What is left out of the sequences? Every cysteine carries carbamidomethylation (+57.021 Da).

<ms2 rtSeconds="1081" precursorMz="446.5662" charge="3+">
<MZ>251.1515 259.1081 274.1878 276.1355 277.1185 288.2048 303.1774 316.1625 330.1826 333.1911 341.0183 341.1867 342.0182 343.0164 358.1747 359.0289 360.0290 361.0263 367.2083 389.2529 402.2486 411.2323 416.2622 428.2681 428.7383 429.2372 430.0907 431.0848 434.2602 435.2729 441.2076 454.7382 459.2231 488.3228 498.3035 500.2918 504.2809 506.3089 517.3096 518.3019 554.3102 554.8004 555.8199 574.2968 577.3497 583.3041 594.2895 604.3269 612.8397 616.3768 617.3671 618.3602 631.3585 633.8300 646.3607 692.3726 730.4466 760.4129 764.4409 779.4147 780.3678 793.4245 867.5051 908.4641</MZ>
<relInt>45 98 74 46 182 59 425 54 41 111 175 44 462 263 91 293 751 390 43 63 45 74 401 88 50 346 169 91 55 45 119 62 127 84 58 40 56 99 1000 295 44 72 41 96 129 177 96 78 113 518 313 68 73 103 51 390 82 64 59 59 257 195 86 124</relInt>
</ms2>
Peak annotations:
454.7382 → y7++
554.8004 → y9++
574.2968 → y10-H2O++
583.3041 → y10++
594.2895 → y5
633.8300 → y11++
780.3678 → y6
908.4641 → y7
Interpretation: ATGTVKWFNDAK
Confidence in the match: very likely, 90%
Alternatives: none
Precursor mass error: -0.6 ppm
Backbone bonds with an ion: 6 of 11
Stretches of unproven order: T4-V5, F8-K12
Apparently also in the isolation window: EFVTLAGR, 2+, precursor 446.75. Ions: b2 277.1185, y3 303.1774, y4 416.2622, y5 517.3096, y6 616.3768

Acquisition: The sample is from Myxococcus xanthus. Recorded for this sample: material: cells; treatment: biotin 100 µM and cephalexin 35 µg/ml; time: 4 h; medium: 1% CTT liquid medium; extract: streptavidin enrichment of biotinylated proteins, on-bead tryptic digest. Proteins were proteolysed with trypsin. Run on Orbitrap Exploris 480, fragmented with HCD.